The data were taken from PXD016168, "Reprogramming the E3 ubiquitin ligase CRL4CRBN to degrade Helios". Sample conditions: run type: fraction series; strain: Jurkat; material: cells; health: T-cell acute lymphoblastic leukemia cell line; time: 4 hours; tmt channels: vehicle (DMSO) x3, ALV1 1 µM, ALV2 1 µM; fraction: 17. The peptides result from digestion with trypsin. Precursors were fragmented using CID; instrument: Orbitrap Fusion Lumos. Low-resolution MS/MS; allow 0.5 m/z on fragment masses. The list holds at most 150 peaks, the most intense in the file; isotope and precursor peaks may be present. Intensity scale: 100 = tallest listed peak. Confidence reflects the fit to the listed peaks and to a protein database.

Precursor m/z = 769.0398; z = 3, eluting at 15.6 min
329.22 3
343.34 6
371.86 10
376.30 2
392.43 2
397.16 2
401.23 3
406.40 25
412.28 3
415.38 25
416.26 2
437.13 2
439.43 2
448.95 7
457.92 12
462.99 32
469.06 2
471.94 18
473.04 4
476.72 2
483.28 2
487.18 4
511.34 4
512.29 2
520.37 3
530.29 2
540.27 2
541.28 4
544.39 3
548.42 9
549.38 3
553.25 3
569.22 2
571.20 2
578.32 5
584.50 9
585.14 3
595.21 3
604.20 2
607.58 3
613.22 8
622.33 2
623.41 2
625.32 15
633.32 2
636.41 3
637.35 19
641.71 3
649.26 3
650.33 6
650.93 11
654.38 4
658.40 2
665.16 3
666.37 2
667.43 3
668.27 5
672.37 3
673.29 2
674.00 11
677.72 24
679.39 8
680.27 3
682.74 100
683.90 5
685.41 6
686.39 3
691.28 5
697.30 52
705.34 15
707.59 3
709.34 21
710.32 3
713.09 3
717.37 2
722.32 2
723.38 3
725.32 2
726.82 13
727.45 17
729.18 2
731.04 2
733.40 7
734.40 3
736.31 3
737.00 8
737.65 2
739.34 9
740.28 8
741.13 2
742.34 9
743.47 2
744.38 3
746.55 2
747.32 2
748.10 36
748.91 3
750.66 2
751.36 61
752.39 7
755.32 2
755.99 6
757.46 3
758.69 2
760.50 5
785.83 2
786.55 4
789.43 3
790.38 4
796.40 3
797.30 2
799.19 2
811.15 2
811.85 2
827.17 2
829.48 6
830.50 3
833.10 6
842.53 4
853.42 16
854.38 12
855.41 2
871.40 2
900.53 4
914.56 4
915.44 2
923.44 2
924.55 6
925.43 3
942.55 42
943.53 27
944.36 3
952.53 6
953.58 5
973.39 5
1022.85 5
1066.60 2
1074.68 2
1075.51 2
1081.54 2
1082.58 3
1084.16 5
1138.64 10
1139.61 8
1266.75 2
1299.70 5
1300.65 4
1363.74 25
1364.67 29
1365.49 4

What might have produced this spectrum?
[+229.1629]-GSSSHGSIPQGEVGSSNM[+15.9949]VSR, probability 0.99

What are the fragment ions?
b6^2+ = 371.86; b7^2+ = 415.38; b8-18^2+ = 462.99; b8^2+ = 471.94; b4 = 548.42; b4 M+1 = 549.38; b10^2+ = 584.50; b12^2+ = 677.72; y13^2+ = 682.74; b5 = 685.41; b5 M+1 = 686.39; y6 = 709.34; y6 M+1 = 710.32; b13^2+ = 726.82; y14^2+ = 739.34; b6 = 742.34; b6 M+1 = 743.47; y7 = 796.40; b7 = 829.48; b7 M+1 = 830.50; y8 = 853.42; b8 = 942.55; b8 M+1 = 943.53; y9 = 952.53; y11 = 1138.64; y11 M+1 = 1139.61; y13 = 1363.74

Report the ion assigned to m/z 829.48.
m/z 829.48 is labelled b7, which refers to the first 7 residues (GSSSHGS), charge 1+.